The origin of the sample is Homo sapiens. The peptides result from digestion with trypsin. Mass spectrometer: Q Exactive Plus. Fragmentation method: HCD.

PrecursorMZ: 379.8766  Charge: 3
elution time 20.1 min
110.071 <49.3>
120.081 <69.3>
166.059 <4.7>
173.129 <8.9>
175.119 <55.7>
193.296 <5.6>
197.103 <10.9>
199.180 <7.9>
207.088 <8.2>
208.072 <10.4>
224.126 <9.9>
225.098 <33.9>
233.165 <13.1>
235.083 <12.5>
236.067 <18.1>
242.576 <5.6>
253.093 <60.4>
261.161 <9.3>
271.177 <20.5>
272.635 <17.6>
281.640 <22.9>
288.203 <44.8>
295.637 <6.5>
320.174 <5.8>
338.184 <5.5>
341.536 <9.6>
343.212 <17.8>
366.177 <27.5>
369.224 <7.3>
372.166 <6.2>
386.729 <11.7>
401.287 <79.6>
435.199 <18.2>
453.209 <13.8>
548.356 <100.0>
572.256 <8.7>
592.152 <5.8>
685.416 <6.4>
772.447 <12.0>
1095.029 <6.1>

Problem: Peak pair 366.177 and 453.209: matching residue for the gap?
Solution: The two peaks differ by 87.032; this matches serine (S), residue mass 87.032.

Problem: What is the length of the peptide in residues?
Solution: 9 amino acid residues.

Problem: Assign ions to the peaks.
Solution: y(1) +R 175.119; y(2) +L 288.203; y(3) +I 401.287; y(4) +F 548.356; y(5) +H 685.416; y(5)++ 343.212; y(6) +S 772.447; y(6)++ 386.729; y(8)+++ +HI 341.536; b(2) +DH 253.093; b(3) +I 366.177; b(4) +S 453.209; b(5)++ +H 295.637; y(2)-NH3 271.177; b(2)-H2O 235.083; b(4)-H2O 435.199; b(5)-H2O 572.256; a(2) 225.098; a(3) 338.184; internal-FI-CO 233.165; internal-FI 261.161; internal-SHF 372.166; Imm-H 110.071; Imm-F 120.081

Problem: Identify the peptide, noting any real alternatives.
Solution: DHISHFILR, 0.99